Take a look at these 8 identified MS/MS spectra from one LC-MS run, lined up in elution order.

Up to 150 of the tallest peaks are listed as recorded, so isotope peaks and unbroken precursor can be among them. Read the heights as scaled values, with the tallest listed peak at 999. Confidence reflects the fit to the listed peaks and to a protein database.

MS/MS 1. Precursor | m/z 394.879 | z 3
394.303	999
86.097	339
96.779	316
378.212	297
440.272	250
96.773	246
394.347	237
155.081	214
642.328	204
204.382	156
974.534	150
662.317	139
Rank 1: QAEVISDHRK (strong, 90%)
Modifications: none
Elemental formula: C49H83N17O17
Protein's organism: Bacillus subtilis
What each peak is: 86.097 Imm-L/I; 378.212 y6(2+); 440.272 y3; 642.328 y5

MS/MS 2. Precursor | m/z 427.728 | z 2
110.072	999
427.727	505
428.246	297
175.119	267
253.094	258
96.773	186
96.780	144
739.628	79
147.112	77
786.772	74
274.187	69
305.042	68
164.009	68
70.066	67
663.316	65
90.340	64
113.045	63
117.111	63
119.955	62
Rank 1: HDNITVR (strong, 85%); alternatively other (very weak, 15%)
Modifications: none
Elemental formula: C35H59N13O12
Protein's organism: Bacillus subtilis
What each peak is: 110.072 Imm-H; 175.119 y1; 253.094 b2; 274.187 y2; 427.727 precursor(2+); 663.316 b6-NH3

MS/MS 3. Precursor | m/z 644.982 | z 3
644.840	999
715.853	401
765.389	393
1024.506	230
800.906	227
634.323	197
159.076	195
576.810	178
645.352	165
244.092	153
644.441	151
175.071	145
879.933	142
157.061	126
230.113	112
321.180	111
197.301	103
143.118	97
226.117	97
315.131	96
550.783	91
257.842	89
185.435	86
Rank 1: SSSAAVYDKYGNQIQSSK (strong, 90%)
Modifications: none
Elemental formula: C82H129N23O31
Protein's organism: Bacillus subtilis
What each peak is: 157.061 b2-H2O; 159.076 internal SA; 175.071 b2; 230.113 internal SAA; 244.092 b3-H2O; 315.131 b4-H2O; 321.180 y3; 576.810 y10(2+); 634.323 y11(2+); 715.853 y12(2+); 765.389 y13(2+); 800.906 y14(2+); 879.933 y16(2+); 1024.506 y9

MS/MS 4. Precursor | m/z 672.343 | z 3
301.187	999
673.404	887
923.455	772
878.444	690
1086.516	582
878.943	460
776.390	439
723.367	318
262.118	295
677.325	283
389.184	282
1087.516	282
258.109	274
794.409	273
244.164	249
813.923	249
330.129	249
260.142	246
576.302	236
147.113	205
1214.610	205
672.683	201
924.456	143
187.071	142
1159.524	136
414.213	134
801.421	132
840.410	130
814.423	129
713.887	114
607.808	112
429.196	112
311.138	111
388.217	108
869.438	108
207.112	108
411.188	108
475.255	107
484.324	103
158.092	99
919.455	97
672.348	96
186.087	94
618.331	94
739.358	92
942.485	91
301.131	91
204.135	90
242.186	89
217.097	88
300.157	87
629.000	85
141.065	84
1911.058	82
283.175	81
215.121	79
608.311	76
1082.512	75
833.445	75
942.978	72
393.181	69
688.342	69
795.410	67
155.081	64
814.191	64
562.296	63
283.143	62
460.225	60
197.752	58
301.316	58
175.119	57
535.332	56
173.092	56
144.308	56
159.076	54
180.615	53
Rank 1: MKEAEVLKYEAFTSSPGK (very strong, 99%)
Modifications: none
Elemental formula: C90H143N21O29S
Protein's organism: Bacillus subtilis
What each peak is: 147.113 y1; 155.081 internal PG; 204.135 y2; 242.186 internal LK; 260.142 b2; 283.175 y3-H2O; 300.157 internal AEV; 301.187 y3; 330.129 internal EAE; 388.217 y4; 389.184 b3; 429.196 internal EAEV; 460.225 b4; 475.255 y5; 576.302 y6; 607.808 y11(2+); 608.311 y11(2+) iso1; 672.348 precursor(3+); 672.683 precursor(3+) iso1; 688.342 b6; 713.887 y13(2+); 723.367 y7; 776.390 y8-H2O; 794.409 y8; 795.410 y8 iso1; 801.421 b7; 813.923 y15(2+); 814.423 y15(2+) iso1; 869.438 y16-H2O(2+); 878.444 y16(2+); 878.943 y16(2+) iso1; 923.455 y9; 924.456 y9 iso1; 942.485 y17(2+); 942.978 y17(2+) iso1; 1086.516 y10; 1087.516 y10 iso1; 1214.610 y11

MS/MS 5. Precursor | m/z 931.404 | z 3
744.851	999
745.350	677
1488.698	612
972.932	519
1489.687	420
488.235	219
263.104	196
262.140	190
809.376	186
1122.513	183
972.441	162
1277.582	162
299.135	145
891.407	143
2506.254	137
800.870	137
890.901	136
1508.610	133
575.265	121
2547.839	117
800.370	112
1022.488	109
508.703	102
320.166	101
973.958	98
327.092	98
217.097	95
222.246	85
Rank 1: FDDNGGGSVYYEPNSFGGPKESPEDK (strong, 90%)
Modifications: none
Elemental formula: C122H170N30O46
Protein's organism: Bacillus subtilis
What each peak is: 262.140 y2; 263.104 b2; 299.135 internal PNS; 488.235 y4; 575.265 y5; 744.851 y14(2+); 745.350 y14(2+) iso1; 800.370 y15-H2O(2+); 800.870 y15-NH3(2+); 809.376 y15(2+); 890.901 y16(2+); 891.407 y16(2+) iso1; 972.441 y17(2+); 1122.513 y21(2+); 1277.582 y12; 1488.698 y14

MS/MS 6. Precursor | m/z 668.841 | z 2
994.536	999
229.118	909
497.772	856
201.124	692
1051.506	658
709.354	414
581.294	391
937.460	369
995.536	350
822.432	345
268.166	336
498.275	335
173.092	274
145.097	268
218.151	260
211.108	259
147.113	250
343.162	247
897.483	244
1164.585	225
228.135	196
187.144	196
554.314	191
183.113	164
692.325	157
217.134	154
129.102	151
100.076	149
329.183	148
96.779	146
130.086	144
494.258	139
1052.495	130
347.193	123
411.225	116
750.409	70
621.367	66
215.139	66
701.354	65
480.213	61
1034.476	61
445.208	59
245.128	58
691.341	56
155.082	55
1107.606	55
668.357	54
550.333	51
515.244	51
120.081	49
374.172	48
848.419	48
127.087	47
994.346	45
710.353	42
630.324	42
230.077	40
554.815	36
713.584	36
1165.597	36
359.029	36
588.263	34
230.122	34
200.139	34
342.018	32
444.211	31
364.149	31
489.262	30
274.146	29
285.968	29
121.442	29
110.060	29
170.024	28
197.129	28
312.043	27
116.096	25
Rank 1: ATLNDIQSFEAK (very strong, 99%)
Modifications: none
Elemental formula: C58H93N15O21
What each peak is: 120.081 Imm-F; 129.102 y1-H2O; 130.086 y1-NH3; 145.097 a2; 147.113 y1; 155.082 b2-H2O; 173.092 b2; 187.144 internal TL-CO; 197.129 internal TL-H2O; 200.139 y2-H2O; 201.124 y2-NH3; 215.139 internal TL; 218.151 y2; 228.135 internal LN; 229.118 internal DI; 230.077 internal ND; 230.122 internal DI iso1; 268.166 b3-H2O; 329.183 y3-H2O; 343.162 internal LND; 347.193 y3; 364.149 internal SFE; 444.211 internal TLND; 494.258 y4; 515.244 b5; 581.294 y5; 691.341 y6-H2O; 692.325 y6-NH3; 709.354 y6; 710.353 y6 iso1; 822.432 y7; 937.460 y8; 1034.476 y9-NH3; 1051.506 y9; 1164.585 y10; 1165.597 y10 iso1

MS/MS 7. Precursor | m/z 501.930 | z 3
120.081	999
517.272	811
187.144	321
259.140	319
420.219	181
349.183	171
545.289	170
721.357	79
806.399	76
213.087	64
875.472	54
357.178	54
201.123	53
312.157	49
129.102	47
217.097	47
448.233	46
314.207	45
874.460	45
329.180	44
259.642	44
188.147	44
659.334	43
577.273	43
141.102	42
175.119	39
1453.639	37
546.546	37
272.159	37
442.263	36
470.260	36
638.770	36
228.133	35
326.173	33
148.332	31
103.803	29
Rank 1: LGADIIEAGFPASSR (very strong, 99%)
Modifications: none
Elemental formula: C66H106N18O22
Protein's organism: Bacillus subtilis
What each peak is: 120.081 Imm-F; 175.119 y1; 259.140 y5(2+); 259.642 y5(2+) iso1; 329.180 a4; 349.183 y3; 357.178 b4; 420.219 y4; 442.263 a5; 470.260 b5; 517.272 y5; 721.357 y7

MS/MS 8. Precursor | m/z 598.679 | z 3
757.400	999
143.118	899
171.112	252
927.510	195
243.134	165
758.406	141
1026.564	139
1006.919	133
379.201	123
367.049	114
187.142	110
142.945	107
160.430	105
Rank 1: AVELLELVGIPMPEKR (strong, 90%)
Modifications: none
Elemental formula: C81H140N20O23S
Protein's organism: Bacillus subtilis
What each peak is: 143.118 a2; 171.112 b2; 243.134 internal EL; 379.201 y6(2+); 757.400 y6; 758.406 y6 iso1; 927.510 y8; 1026.564 y9

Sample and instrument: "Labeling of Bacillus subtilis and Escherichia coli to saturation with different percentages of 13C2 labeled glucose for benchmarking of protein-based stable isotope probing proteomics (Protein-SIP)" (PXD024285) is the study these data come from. Species in the dataset: Escherichia coli and Bacillus subtilis subsp. subtilis 6051-HGW. The digest was prepared with trypsin. Instrument = Q Exactive Plus; fragmentation = HCD.